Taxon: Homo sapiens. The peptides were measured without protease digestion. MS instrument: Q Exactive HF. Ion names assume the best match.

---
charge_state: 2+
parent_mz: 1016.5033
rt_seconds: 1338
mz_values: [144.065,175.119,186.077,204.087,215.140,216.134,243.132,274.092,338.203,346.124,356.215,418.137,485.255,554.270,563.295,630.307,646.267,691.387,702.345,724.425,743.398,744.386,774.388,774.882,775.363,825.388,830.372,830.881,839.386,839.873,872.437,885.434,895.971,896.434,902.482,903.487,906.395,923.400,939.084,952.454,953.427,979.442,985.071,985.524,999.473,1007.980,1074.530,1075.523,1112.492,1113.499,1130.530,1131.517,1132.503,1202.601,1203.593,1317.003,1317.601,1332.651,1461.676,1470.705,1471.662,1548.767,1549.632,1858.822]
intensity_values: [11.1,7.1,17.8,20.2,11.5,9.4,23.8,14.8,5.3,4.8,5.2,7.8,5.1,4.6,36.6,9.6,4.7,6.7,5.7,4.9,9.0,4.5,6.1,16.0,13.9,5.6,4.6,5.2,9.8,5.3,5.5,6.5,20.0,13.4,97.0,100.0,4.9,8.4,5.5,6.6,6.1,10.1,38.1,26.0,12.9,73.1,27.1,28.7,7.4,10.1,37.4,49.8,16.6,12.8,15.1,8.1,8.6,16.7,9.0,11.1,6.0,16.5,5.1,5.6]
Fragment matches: 175.12 = y1 +R | 563.30 = y5 | 691.39 = y6 +K | 902.48 = y8 +PN | 1074.53 = y10 +GD | 1202.60 = y11 +K | 774.39 = y14^2 +SEE | 243.13 = b2 +EI | 356.22 = b3 +L | 485.26 = b4 +E | 830.37 = b7 +SEE | 1130.53 = b10 +KGD | 885.43 = y8-17 | 999.47 = y9-18 | 338.20 = b3-18 | 554.27 = b5-18 | 1112.49 = b10-18 | 1113.50 = b10-17 | 1548.77 = b14-18 | 774.88 = b14-18^2 | 775.36 = b14-17^2 | 215.14 = a2 | 1007.98 = precursor-17^2 | 346.12 = int. ESE | 903.49 = y8+i | 1075.52 = y10+i | 1131.52 = b10+i | 1132.50 = b10+2i | 1203.59 = y11+i
Matches:
#1 EILESEEKGDPNKPSGFR, probability 99%
Modifications: none | Theoretical neutral mass: 2030.9909 Da | Mass error: +0.6 ppm | Bonds covered: 9 of 17 | Organism: Homo sapiens | Observed mass: 2030.992 Da | Order not fixed by the main ion series: E1-I2, S5-E7, G9-D10, P11-N12, P14-F17